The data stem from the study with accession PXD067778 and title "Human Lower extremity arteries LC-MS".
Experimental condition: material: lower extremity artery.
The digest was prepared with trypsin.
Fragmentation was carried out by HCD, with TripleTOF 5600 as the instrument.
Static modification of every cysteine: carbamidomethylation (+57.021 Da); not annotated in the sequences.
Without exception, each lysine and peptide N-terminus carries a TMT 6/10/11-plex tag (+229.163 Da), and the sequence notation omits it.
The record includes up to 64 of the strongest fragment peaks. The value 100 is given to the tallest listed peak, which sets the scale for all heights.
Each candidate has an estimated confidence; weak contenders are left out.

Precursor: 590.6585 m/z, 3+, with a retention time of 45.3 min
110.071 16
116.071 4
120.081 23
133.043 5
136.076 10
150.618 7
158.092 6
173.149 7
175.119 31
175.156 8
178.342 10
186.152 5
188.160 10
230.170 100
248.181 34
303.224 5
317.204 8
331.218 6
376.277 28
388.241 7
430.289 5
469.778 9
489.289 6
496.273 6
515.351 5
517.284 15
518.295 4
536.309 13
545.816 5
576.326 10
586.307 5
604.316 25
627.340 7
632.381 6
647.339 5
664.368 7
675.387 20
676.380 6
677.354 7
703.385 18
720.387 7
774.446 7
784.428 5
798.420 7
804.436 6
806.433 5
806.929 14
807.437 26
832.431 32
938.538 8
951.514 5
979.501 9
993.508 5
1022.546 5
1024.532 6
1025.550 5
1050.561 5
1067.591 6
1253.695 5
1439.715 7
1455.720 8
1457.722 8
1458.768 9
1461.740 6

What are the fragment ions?
imm(F)	120.081
imm(C(cam))	133.043
y1-NH3	158.092
y1	175.119
tag ion	230.170
a1	303.224
b1	331.218
b2	388.241
y5++	469.778
a3	489.289
y2-NH3	515.351
b3	517.284
b4-H2O	586.307
b4	604.316
y8++	627.340
y3-NH3	675.387
b5	703.385
y10++	720.387
y4-NH3	774.446
b10++	798.420
a6	804.436
b6	832.431
y5	938.538
b7	979.501
y6-NH3	1050.561
y6	1067.591
y8	1253.695

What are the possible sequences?
#1 TGESVEFVCKR (99%)